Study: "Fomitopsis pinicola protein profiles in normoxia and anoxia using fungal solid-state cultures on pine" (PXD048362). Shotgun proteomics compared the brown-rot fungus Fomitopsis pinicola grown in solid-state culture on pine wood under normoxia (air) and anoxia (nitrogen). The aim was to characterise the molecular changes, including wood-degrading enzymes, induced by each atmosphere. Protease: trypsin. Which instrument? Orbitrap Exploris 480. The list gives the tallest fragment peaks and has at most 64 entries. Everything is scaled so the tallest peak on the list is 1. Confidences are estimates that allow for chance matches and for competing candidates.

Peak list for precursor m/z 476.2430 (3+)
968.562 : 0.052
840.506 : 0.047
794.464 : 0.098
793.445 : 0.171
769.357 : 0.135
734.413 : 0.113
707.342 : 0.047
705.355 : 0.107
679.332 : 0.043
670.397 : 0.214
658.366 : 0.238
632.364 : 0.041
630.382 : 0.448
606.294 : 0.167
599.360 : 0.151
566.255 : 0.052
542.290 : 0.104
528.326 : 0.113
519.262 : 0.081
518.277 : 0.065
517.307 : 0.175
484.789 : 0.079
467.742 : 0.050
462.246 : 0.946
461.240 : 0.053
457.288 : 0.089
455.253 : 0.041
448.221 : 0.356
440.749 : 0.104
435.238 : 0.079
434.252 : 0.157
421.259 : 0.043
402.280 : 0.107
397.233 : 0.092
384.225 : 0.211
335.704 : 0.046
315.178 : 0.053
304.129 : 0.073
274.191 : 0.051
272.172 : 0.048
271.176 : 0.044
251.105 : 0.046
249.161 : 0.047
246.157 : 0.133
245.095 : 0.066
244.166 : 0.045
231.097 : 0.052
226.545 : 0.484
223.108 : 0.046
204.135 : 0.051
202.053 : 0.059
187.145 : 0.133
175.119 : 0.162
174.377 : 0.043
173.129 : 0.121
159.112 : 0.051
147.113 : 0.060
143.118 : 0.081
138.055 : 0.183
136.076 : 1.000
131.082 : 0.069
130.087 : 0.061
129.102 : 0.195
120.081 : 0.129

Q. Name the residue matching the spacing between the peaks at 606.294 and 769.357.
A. The residue matching the gap of 163.063 is tyrosine (Y), residue mass 163.063.

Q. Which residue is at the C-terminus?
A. The residue is lysine (K).

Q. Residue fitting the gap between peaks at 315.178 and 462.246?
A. The peaks are 147.068 apart, matching phenylalanine (F) with residue mass 147.068.

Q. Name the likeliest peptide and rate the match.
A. RTGFPVYSAPM(+15.99)GK
Posterior probability: 0.99

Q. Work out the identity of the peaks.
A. 120.081 (immonium F), 129.102 (y1-H2O), 130.087 (y1-NH3), 136.076 (immonium Y), 147.113 (y1), 204.135 (y2), 315.178 (b3), 384.225 (y4-CH4SO), 434.252 (a4), 448.221 (y4), 462.246 (b4), 519.262 (y5), 606.294 (y6), 658.366 (b6), 705.355 (y7-CH4SO), 769.357 (y7)

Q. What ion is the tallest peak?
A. The peak at m/z 136.076 is assigned to immonium Y, which represents the immonium ion of tyrosine.